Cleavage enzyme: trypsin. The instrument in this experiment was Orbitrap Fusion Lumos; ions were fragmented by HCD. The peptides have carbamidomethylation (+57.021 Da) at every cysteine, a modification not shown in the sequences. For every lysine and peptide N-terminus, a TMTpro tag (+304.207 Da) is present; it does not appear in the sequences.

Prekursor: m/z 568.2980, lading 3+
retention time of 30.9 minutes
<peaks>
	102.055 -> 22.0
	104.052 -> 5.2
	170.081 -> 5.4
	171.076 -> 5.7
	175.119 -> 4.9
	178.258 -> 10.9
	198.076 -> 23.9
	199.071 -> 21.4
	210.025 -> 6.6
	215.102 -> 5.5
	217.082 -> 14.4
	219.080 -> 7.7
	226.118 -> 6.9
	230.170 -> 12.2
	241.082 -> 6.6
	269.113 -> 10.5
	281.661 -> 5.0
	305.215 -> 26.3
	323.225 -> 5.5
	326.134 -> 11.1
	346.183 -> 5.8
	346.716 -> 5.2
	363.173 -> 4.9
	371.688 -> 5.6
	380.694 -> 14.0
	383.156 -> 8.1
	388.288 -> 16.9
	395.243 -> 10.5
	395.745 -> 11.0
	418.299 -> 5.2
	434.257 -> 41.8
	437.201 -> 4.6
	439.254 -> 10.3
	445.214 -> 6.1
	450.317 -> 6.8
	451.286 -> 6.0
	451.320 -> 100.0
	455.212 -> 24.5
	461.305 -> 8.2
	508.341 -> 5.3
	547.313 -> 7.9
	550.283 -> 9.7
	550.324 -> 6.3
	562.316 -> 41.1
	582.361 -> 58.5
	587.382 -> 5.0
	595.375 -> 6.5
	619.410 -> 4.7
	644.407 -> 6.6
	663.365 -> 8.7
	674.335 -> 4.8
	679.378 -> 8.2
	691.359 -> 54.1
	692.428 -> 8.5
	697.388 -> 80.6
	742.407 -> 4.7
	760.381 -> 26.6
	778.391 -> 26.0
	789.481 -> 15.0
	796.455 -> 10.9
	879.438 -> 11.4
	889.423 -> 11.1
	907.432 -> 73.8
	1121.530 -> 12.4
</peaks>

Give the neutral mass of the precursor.
Neutral mass: 1701.872 Da; formula: (m/z − 1.00728) × 3.

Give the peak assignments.
m/z 451.320: y1
m/z 697.388: y3
m/z 907.432: b5
m/z 582.361: y2
m/z 691.359: b3
m/z 434.257: b1
m/z 562.316: b2
m/z 760.381: b4-H2O
m/z 305.215: cleaved tag
m/z 778.391: b4
m/z 102.055: imm. E
m/z 199.071: int(ES-H2O)
m/z 217.082: int(ES)
m/z 1121.530: b7
m/z 879.438: a5
m/z 889.423: b5-H2O
m/z 796.455: y4
m/z 663.365: a3
m/z 679.378: y3-H2O
m/z 215.102: int(VD)
m/z 104.052: imm. M
m/z 674.335: b3-NH3

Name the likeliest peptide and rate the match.
EQESEVDMK
Estimated probability: 0.99